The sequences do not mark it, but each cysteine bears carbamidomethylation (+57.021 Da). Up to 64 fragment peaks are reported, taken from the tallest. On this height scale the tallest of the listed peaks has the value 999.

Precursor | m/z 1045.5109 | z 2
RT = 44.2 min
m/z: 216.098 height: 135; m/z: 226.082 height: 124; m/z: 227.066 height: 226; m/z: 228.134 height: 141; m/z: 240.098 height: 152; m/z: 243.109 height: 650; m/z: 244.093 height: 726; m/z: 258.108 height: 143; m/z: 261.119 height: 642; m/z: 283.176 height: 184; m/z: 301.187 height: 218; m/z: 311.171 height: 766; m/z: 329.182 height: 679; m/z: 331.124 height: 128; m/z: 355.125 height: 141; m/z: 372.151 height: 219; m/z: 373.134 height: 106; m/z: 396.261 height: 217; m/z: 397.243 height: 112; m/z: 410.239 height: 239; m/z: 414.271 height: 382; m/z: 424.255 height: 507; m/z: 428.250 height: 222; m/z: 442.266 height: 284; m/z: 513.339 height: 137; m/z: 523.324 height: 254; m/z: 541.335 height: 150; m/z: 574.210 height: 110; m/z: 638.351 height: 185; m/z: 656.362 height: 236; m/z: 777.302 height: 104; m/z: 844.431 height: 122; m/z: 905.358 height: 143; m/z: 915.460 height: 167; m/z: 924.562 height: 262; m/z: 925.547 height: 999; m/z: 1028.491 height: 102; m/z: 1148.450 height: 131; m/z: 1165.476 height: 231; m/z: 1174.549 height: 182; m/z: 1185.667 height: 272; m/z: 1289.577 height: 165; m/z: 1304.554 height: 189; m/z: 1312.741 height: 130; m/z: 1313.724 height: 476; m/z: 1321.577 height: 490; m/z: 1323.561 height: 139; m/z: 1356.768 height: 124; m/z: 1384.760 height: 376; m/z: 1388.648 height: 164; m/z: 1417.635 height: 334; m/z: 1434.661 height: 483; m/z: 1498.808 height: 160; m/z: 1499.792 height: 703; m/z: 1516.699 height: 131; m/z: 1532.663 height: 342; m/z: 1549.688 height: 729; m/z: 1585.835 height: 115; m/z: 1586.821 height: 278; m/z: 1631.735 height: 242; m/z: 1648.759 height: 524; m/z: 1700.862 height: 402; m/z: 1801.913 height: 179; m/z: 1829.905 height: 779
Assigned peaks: internal GGT 216.098, b3 228.134, internal EQ-H2O 240.098, y2-H2O 243.109, y2-NH3 244.093, internal EQ 258.108, y2 261.119, a4 301.187, b4-H2O 311.171, b4 329.182, internal SNE 331.124, y3-H2O 372.151, y3-NH3 373.134, a5 414.271, b5-H2O 424.255, b5 442.266, a6 513.339, b6-H2O 523.324, b6 541.335, y5-NH3 574.210, b7-H2O 638.351, b7 656.362, y7 777.302, y8 905.358, b17++ 915.460, b9 925.547, y10-NH3 1148.450, y10 1165.476, b11 1185.667, y11-NH3 1304.554, b12 1313.724, y11 1321.577, a13 1356.768, b13 1384.760, y12-NH3 1417.635, y12 1434.661, b14 1499.792, y13-NH3 1532.663, y13 1549.688, b15 1586.821, y14-NH3 1631.735, y14 1648.759, b16 1700.862, a17 1801.913, b17 1829.905
Sequence: LGGTIVN(deam)IRPYQADSNEQN - 0.99
Calculated monoisotopic mass: 2089.0076 Da | Cleavages seen: 14 of 18 | Protein's organism: Synechocystis sp. | Order taken from the database: L1-G3, P10-Y11, Q18-N19

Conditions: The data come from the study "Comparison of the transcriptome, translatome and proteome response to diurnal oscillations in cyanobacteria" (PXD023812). organism=Synechocystis sp. PCC 6803 substr. GT-I. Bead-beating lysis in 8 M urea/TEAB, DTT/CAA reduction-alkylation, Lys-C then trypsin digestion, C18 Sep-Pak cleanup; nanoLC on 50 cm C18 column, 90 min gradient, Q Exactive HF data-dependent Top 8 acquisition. The peptides come from proteins digested with trypsin. Tandem mass spectra were obtained on Q Exactive HF by means of HCD fragmentation.